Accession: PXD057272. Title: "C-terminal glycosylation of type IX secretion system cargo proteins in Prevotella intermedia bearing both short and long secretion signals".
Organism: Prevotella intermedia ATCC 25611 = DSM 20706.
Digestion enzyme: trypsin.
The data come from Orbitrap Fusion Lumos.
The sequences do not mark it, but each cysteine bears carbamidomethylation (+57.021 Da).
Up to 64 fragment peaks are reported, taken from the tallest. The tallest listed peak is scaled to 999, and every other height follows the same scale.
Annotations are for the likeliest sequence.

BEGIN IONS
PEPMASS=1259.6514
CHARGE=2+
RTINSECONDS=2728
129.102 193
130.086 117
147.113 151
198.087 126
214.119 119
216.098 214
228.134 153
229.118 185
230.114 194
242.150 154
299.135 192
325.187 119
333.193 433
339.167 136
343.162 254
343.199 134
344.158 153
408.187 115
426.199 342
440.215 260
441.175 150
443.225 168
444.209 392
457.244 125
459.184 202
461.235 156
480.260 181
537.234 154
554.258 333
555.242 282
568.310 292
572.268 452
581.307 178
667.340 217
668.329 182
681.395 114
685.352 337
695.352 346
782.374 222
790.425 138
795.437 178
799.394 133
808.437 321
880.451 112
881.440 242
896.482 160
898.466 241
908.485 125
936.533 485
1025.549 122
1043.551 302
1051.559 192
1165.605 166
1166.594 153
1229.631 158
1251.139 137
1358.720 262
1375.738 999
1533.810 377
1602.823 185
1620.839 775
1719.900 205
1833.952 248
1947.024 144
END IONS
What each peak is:
129.102	y1-H2O+
130.086	y1-NH3+
147.113	y1+
198.087	int NT-H2O
214.119	int NV
216.098	int NT
228.134	int LN
229.118	b2+
230.114	int TQ
242.150	int QL
325.187	int PLN
333.193	y2+
343.162	b3+
343.199	int TQL
344.158	int NTQ
426.199	b4-H2O+
440.215	int PLND
444.209	b4+
457.244	int NTQL
459.184	int DNTQ
480.260	y3+
554.258	b5-H2O+
555.242	b5-NH3+
568.310	int PLNDK
572.268	b5+
581.307	y4+
667.340	b6-H2O+
668.329	b6-NH3+
681.395	int PLNDKL
685.352	b6+
695.352	y5+
782.374	b7-NH3+
790.425	y6-H2O+
799.394	b7+
808.437	y6+
880.451	b8-H2O+
881.440	b8-NH3+
898.466	b8+
936.533	y7+
1051.559	y8+
1165.605	y9+
1251.139	precursor-NH3++
1358.720	y11-NH3+
1375.738	y11+
1533.810	y13+
1602.823	y14-H2O+
1620.839	y14+
1719.900	y15+
1833.952	y16+
1947.024	y17+
Rank 1: LDNTQLNVSGTPLNDKLNTFWK
Probability correct: 99%
Alternatives: none in contention
Modifications: none; Molecular formula: C112H176N30O36; Theoretical neutral mass: 2517.2864 Da; Intensity explained: 85%; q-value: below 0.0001; Observed mass: 2517.288 Da; Order not shown by the fragments: L1-D2, G10-T11, P12-L13